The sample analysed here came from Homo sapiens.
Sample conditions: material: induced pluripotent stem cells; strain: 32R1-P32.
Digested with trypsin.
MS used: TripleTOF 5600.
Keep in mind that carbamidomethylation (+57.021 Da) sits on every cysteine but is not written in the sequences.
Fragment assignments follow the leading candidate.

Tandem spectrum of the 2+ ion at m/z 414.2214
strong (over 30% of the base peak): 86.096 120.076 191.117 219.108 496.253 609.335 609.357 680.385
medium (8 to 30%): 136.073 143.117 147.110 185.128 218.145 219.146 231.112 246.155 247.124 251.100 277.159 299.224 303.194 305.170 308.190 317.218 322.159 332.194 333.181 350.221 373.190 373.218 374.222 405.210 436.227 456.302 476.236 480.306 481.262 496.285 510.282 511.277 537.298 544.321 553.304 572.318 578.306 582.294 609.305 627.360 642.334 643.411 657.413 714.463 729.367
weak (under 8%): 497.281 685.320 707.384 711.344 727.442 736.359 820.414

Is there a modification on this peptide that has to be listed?
No, nothing to report.

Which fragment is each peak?
609.335 → y5
496.253 → y4
680.385 → y6
86.096 → imm(L/I)
191.117 → a2
136.073 → imm(Y)
333.181 → y3
582.294 → b5
332.194 → b3
246.155 → y2
305.170 → y5(2+)

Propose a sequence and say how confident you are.
* FAIYSAR | 98%